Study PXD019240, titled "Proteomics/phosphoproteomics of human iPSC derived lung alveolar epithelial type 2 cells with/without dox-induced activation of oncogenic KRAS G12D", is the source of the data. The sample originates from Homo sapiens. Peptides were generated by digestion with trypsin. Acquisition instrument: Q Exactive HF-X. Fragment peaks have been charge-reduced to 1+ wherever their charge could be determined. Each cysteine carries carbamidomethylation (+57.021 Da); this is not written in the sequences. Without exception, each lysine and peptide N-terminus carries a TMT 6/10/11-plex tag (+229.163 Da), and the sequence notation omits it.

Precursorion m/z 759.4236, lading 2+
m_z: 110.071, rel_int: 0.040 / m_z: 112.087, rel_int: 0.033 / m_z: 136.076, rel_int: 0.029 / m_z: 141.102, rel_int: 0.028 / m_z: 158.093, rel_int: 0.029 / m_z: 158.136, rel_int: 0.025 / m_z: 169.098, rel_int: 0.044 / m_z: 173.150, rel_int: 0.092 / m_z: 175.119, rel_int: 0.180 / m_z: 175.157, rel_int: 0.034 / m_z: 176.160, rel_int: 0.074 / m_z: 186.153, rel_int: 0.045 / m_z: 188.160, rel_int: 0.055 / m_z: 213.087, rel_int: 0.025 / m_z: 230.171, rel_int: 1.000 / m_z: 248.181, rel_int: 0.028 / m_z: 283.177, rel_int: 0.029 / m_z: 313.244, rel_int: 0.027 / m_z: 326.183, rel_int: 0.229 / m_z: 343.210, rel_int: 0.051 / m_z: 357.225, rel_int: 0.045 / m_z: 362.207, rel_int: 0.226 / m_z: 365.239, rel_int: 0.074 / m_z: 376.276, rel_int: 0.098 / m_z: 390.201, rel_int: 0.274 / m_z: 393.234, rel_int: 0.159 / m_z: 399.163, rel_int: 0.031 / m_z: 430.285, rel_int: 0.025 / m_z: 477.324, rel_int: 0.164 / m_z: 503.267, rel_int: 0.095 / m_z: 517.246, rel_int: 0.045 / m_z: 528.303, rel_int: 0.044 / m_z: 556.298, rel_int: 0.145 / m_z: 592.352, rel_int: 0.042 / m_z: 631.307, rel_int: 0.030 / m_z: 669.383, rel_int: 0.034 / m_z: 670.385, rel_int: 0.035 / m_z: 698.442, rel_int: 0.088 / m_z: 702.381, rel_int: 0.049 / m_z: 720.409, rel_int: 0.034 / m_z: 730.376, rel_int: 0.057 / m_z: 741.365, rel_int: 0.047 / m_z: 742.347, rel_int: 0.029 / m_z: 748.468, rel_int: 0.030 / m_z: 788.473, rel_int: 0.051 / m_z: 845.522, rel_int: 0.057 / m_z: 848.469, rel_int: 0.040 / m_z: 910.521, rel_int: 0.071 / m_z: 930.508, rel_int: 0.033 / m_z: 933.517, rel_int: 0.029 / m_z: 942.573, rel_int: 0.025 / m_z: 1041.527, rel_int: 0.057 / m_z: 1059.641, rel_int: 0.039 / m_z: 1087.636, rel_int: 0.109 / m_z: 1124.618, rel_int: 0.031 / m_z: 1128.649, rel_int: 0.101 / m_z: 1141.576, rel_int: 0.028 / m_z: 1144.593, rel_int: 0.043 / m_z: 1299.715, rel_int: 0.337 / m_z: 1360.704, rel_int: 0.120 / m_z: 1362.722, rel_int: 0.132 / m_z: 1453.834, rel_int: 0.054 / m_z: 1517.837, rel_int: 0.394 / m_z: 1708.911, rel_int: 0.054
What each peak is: {"230.171": "whole tag", "362.207": "a1+", "390.201": "b1+", "631.307": "b4+", "698.442": "int. PSGVK", "702.381": "a5+", "730.376": "b5+", "788.473": "y5+", "1059.641": "a6+", "1087.636": "b6+", "1128.649": "y9+", "1299.715": "b8+", "1517.837": "precursor+"}
ID: CPSGVKPDLS, probability 0.98
Modifications: only the fixed ones
Matched intensity: 47%
Backbone bonds with an ion: 5 of 9
Protein: Receptor tyrosine-protein kinase erbB-2 (ERBB2, P04626)
Measured neutral mass: 1516.833 Da
Order not fixed by the main ion series: P2-G4, P7-D8, L9-S10